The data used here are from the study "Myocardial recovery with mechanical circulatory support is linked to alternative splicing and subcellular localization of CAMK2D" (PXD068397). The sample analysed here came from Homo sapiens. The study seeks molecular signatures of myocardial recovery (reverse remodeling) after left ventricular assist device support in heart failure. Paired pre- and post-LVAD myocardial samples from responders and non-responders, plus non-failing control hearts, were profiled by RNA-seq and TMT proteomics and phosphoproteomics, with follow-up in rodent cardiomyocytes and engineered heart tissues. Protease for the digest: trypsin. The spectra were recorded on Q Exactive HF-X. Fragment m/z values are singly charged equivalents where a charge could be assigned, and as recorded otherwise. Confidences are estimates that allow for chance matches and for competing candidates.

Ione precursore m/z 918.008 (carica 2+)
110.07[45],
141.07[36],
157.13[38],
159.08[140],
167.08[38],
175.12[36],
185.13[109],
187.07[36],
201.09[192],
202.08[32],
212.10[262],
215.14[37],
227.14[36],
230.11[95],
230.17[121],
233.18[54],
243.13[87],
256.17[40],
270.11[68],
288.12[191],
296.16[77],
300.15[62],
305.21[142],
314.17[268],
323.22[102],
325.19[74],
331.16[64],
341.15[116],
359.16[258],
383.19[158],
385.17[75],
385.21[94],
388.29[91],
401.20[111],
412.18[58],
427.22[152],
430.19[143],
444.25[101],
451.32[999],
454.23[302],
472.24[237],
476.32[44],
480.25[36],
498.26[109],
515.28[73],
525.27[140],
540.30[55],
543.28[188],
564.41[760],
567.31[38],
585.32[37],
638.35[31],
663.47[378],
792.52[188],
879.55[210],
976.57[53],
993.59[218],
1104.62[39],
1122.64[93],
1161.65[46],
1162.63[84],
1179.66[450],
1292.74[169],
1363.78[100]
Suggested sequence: ASAELALGENSEVLK(tmtpro)
Confidence: 99%
Modifications: a TMTpro tag on K15
Formula: C73[13C]7H136N18[15N]2O28
Monoisotopic mass: 1834.0008 Da
Cleavages seen: 13 of 14
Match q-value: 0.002
Source protein: Aspartate aminotransferase, mitochondrial (GOT2, P00505)
Precursor neutral mass: 1834.001 Da
Order taken from the database: A1-S2
Peak assignments: {"451.32": "y1", "564.41": "y2", "663.47": "y3", "792.52": "y4", "879.55": "y5", "993.59": "y6", "1122.64": "y7", "1179.66": "y8", "1292.74": "y9", "1363.78": "y10", "159.08": "b2", "230.11": "b3", "359.16": "b4", "472.24": "b5", "543.28": "b6", "976.57": "y6-NH3", "1104.62": "y7-H2O", "1161.65": "y8-H2O", "1162.63": "y8-NH3", "141.07": "b2-H2O", "212.10": "b3-H2O", "341.15": "b4-H2O", "454.23": "b5-H2O", "525.27": "b6-H2O", "638.35": "b7-H2O", "331.16": "a4", "444.25": "a5", "515.28": "a6", "157.13": "int LA-CO", "185.13": "int LA", "187.07": "int GE", "201.09": "int AE", "202.08": "int NS", "215.14": "int EL-CO", "243.13": "int EL", "270.11": "int SAE-H2O", "288.12": "int SAE", "296.16": "int AEL-H2O", "314.17": "int AEL", "385.21": "int AELA", "401.20": "int SAEL", "430.19": "int NSEV", "305.21": "whole tag"}